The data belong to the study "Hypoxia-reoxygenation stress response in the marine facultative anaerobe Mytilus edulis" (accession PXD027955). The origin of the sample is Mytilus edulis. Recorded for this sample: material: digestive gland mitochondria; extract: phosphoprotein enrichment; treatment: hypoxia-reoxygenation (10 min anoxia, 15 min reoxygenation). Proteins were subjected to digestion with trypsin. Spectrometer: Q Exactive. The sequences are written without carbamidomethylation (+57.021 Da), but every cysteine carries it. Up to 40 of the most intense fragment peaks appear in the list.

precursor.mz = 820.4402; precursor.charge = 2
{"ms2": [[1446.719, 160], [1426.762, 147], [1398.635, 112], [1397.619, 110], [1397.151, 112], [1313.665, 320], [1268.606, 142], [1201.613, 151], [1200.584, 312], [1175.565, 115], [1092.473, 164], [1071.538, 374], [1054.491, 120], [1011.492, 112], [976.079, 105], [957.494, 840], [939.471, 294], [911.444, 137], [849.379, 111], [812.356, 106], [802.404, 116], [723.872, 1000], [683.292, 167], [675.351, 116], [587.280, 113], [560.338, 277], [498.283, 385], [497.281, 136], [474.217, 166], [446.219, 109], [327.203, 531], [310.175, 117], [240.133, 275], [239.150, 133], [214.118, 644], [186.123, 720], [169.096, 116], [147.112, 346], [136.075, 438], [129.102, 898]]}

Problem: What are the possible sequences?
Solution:
- NVILENPGQDLGDKK - 0.90

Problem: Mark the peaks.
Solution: y1-H2O+ = 129.10, y1+ = 147.11, a2+ = 186.12, b2+ = 214.12, b3-NH3+ = 310.18, b3+ = 327.20, y5+ = 560.34, y9+ = 957.49, y10+ = 1071.54, y11+ = 1200.58, y12+ = 1313.67

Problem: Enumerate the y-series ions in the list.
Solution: y1, y5, y9, y10, y11 and y12.

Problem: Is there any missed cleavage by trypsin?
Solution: 1 altogether: after K14.